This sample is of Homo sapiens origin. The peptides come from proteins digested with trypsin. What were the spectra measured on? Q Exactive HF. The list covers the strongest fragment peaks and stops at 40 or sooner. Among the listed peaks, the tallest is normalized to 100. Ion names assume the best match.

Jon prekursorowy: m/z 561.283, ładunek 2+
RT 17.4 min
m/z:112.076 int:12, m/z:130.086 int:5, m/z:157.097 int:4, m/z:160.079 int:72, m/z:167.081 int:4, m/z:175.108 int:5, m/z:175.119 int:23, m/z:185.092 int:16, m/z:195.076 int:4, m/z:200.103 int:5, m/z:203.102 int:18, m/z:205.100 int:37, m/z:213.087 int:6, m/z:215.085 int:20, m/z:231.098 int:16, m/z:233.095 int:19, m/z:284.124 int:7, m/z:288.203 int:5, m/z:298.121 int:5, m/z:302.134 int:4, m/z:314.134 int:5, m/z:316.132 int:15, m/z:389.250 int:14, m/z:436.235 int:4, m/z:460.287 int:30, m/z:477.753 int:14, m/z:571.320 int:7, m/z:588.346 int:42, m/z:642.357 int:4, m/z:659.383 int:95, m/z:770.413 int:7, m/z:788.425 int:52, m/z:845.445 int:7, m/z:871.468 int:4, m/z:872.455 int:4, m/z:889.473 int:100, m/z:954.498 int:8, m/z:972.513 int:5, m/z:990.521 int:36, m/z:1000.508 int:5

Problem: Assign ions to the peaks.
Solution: {"175.119": "y1 +R", "288.203": "y2 +I", "389.250": "y3 +T", "460.287": "y4 +A", "588.346": "y5 +Q", "659.383": "y6 +A", "788.425": "y7 +E", "889.473": "y8 +T", "990.521": "y9 +T", "233.095": "b2 +MT", "571.320": "y5-NH3", "642.357": "y6-NH3", "770.413": "y7-H2O", "871.468": "y8-H2O", "872.455": "y8-NH3", "436.235": "y8-H2O^2", "972.513": "y9-H2O", "215.085": "b2-H2O", "316.132": "b3-H2O", "205.100": "a2", "175.108": "internal-TT-CO", "185.092": "internal-TT-H2O", "200.103": "internal-AQ", "203.102": "internal-TT", "213.087": "internal-TE-H2O", "231.098": "internal-TE", "284.124": "internal-TEA-H2O", "302.134": "internal-TEA"}

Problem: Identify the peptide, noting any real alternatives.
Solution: MTTEAQATIR (99%)

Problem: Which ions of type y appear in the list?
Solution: y1, y2, y3, y4, y5, y6, y7, y8 and y9.

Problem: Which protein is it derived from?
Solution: BPI fold-containing family B member 1 (BPIFB1, Q8TDL5), residues 133 to 142.